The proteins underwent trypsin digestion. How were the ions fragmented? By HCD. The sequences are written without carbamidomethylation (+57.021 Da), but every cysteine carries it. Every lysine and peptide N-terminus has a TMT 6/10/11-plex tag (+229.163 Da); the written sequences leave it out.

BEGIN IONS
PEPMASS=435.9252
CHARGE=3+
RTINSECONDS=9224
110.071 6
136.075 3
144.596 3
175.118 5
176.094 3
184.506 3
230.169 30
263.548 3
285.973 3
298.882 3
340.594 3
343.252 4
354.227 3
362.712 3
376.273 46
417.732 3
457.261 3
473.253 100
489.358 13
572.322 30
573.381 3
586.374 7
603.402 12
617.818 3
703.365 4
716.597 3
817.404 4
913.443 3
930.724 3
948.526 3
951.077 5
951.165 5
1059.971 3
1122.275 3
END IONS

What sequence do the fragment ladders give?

The neutral mass is 1304.754 Da for the 3+ precursor at m/z 435.9252.

y ladder, starting at 19.018 for water plus a proton, read from the C-terminus:
y1 376.273: +357.255 = K(+229.16)
y2 489.358: +113.085 = L/I
y3 603.402: +114.044 = N
y? 948.526: +345.124 = an unresolved gap
Taking the last y ion from MH+ leaves 357.24 = perhaps Q, or A + G, after taking off the terminal +229.16 (order unknown)

b-ion series, N-terminus onward, starting at 1.007 (a proton):
b? 473.253: +472.246 = perhaps D + Q, or E + N, or G + W, after taking off the terminal +229.16 (order unknown)
b? 572.322: +99.069 = V
b? 703.365: +131.043 = M
b? 817.404: +114.039 = N
Going from the last b ion to the whole peptide (MH+ minus water): 470.35 = perhaps K(+229.16) + L/I (order unknown)

b 473.253 plus y 948.526 differs from the neutral mass plus two protons by 115.01 = D

These steps get as far as [357.24 Da]DVMNLK, leaving the gaps open. Leu and Ile weigh the same, so both are written L.

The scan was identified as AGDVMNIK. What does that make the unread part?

Gap 357.24 -> [TMT6plex]-AG (357.222)
The whole peptide comes to 1304.753 Da, against 1304.754 measured.

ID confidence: near certain, 99%
Peak assignments:
y1+	376.273
y2+	489.358
y3+	603.402
y6+	948.526
b3+	473.253
b4+	572.322
b5+	703.365
b6+	817.404
y3-NH3+	586.374
intact tag	230.169